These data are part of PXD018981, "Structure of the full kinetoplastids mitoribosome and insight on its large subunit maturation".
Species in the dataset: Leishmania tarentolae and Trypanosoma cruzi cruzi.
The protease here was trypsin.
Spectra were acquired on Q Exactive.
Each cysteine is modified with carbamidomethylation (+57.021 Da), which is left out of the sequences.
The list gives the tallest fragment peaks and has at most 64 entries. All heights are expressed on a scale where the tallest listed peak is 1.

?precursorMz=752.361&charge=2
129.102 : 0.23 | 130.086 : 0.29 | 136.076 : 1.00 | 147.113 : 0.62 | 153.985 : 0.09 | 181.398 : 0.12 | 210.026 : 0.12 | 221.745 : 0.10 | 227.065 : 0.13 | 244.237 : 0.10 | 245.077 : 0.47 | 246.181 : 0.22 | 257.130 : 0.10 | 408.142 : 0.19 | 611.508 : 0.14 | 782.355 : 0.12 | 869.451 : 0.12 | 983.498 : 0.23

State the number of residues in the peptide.
The peptide is 12 residues long.

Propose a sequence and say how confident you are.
{"EDYLNYKNSMVK": "99%"}

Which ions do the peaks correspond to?
147.113,y1 +K
246.181,y2 +V
869.451,y7
983.498,y8 +N
245.077,b2 +ED
408.142,b3 +Y
129.102,y1-H2O
130.086,y1-NH3
227.065,b2-H2O
136.076,immonium Y